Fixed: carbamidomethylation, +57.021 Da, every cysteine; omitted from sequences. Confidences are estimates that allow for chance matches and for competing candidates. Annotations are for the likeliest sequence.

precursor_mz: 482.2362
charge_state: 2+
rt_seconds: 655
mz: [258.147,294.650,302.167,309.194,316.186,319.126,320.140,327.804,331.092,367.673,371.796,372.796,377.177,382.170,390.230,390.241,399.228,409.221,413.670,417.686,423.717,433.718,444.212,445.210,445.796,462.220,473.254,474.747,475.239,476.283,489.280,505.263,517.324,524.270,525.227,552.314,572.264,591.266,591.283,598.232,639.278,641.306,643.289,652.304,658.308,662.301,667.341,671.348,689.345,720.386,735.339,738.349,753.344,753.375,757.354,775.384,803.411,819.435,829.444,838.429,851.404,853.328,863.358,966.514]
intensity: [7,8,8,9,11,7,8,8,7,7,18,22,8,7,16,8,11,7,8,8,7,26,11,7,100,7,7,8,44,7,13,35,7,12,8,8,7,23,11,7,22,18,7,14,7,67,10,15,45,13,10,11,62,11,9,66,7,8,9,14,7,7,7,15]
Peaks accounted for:
  462.220 y4
  591.266 y5 +E
  662.301 y6 +A
  775.384 y7 +L
  302.167 b3 +STL
  444.212 y4-H2O
Sequence: STLAEAEDK - 0.99
Mass error: +2.3 ppm | Intensity explained: 18% | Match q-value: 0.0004 | Protein's organism: Brucella abortus | Precursor neutral mass: 962.458 Da | Order taken from the database: S1-T2, A6-K9

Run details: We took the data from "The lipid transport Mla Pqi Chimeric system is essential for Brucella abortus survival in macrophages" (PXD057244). Sample origin: Brucella abortus. Recorded for this sample: material: cell lysate; extract: Strep-tag affinity pull-down of MpcA (MagStrep XT beads). The digest was prepared with trypsin. The instrument used was timsTOF Pro.